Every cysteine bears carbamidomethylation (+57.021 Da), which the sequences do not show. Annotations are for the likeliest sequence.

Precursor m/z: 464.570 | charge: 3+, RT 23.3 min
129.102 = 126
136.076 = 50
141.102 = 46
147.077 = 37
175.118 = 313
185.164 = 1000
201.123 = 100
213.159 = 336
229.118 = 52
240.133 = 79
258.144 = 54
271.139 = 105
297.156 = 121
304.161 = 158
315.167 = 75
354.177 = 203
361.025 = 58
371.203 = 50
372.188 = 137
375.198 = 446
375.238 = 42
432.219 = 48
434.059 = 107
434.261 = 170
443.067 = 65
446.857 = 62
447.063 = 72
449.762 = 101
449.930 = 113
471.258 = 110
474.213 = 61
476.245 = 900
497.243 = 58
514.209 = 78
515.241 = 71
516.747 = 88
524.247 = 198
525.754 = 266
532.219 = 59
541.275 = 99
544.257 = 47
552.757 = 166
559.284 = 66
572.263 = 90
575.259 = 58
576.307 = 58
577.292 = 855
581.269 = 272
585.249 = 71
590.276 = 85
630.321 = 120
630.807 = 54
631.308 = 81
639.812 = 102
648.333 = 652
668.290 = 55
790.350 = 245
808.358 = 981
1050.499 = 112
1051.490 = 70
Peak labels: 175.118 = y1 +R; 304.161 = y2 +E; 375.198 = y3 +A; 476.245 = y4 +T; 577.292 = y5 +T; 648.333 = y6 +A; 808.358 = y7 +C; 1050.499 = y8 +K[GG]; 525.754 = y8^2; 590.276 = y9^2 +E; 639.812 = y10^2 +V; 213.159 = b2 +IV; 559.284 = y5-18; 630.321 = y6-18; 631.308 = y6-17; 790.350 = y7-18; 516.747 = y8-18^2; 581.269 = y9-18^2; 630.807 = y10-18^2; 185.164 = a2; 201.123 = int(VE-28); 229.118 = int(VE); 354.177 = int(EK[GG]-18); 372.188 = int(EK[GG]); 471.258 = int(VEK[GG]); 474.213 = int(K[GG]CA); 514.209 = int(EK[GG]C-18); 532.219 = int(EK[GG]C); 575.259 = int(K[GG]CAT)
First choice: IVEK[GG]CATTAER [secure, 99%]
PTMs: a diglycine remnant of ubiquitin on K4
Calculated monoisotopic mass: 1390.6875 Da
Share of listed intensity explained: 76%
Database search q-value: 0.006
Protein's organism: Mus musculus
Order not shown by the fragments: none

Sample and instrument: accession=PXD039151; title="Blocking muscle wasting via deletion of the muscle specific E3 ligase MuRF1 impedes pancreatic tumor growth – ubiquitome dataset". Material from Mus musculus was analysed. Conditions of this sample: material: tibialis anterior muscle (pooled); extract: diGly (K-ε-GG) ubiquitin remnant peptide enrichment. Proteins were digested with trypsin. Mass spectrometer: Orbitrap Fusion Lumos. Fragmentation method: HCD.